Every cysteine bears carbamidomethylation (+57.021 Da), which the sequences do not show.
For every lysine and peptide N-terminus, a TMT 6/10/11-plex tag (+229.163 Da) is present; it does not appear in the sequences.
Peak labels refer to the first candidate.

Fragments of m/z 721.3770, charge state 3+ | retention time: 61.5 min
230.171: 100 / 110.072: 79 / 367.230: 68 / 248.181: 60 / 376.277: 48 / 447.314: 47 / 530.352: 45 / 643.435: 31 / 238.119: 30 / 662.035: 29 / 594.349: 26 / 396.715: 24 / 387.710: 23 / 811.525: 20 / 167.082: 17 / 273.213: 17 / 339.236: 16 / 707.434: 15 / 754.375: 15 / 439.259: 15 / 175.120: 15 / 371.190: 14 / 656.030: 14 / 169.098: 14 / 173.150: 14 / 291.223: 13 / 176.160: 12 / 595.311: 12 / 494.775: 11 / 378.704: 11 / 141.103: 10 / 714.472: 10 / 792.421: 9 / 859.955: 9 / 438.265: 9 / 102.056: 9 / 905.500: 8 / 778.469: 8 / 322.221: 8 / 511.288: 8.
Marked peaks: {"immonium H": 110.072, "int. PA-CO": 141.103, "int. PA": 169.098, "cleaved tag": 230.171, "a1": 339.236, "b1": 367.230, "y1": 376.277, "b6-H2O^2+": 387.710, "b6^2+": 396.715, "y6^2+": 438.265, "y2": 447.314, "b8-H3PO4^2+": 494.775, "y3-CH4SO": 530.352, "y3": 594.349, "b10-H3PO4^2+": 595.311, "y4-CH4SO": 643.435, "y4": 707.434, "y5-CH4SO": 714.472, "y5": 778.469, "b6": 792.421, "y6-CH4SO": 811.525, "b7": 905.500}
Possible peptides:
  HPPGSSIT(ph)NSPALM(ox)AK, likely
  HPPGSSITNS(ph)PALM(ox)AK, unlikely
Too few site-determining ions to place the modification firmly.
Protein match: DENN domain-containing protein 4C (Dennd4c, A6H8H2) | Position in protein: 731-746 | Taxon: Mus musculus | Precursor neutral mass: 2161.109 Da

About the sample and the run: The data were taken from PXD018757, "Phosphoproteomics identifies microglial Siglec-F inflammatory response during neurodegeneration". The sample was sourced from Mus musculus. Phosphoproteomics of mouse models of neurodegeneration (CK-p25, 5XFAD, Tau P301S) in hippocampus and cortex, compared with wild-type or control mice. TMT-multiplexed peptides were enriched for phosphotyrosine, MAPK/CDK substrate motifs or global phosphopeptides. Sample details: method: TMT labelled, phosphopeptide enrichment, LC-MS/MS. Protease for the digest: trypsin. Dissociation method: HCD.